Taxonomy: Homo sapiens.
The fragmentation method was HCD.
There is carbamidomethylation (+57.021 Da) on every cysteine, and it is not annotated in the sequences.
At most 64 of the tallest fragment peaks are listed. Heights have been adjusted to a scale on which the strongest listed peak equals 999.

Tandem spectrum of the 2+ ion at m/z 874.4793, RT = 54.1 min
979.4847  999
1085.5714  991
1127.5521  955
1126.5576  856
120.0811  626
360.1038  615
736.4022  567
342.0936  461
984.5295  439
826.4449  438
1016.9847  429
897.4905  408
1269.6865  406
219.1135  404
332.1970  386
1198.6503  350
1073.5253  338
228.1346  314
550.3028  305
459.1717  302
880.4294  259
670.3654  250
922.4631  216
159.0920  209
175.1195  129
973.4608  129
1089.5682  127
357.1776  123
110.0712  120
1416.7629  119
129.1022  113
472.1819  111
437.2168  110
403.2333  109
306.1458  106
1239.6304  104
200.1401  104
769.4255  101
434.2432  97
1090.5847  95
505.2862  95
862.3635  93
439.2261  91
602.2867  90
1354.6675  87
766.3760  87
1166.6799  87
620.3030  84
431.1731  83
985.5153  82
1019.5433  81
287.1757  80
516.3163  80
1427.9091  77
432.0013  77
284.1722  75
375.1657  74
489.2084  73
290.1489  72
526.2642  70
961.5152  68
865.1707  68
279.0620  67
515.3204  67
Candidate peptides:
1. AFIFAITSAGVTHSVAR - 0.99
Mods: none; Chemical formula: C80H126N22O22; Precursor error: +1.3 ppm; Matched intensity: 38%; Backbone bonds with an ion: 11 of 16; Protein: Proto-oncogene Wnt-1 (WNT1, P04628); Organism: Homo sapiens; Neutral mass: 1746.944 Da
Fragment annotation:
- 110.0712: immonium H
- 120.0811: immonium F
- 175.1195: y1+
- 219.1135: b2+
- 228.1346: AGV internal
- 332.1970: b3+
- 550.3028: b5+
- 670.3654: y6+
- 769.4255: y7+
- 826.4449: y8+
- 897.4905: y9+
- 961.5152: b10-H2O+
- 984.5295: y10+
- 1085.5714: y11+
- 1198.6503: y12+
- 1269.6865: y13+
- 1416.7629: y14+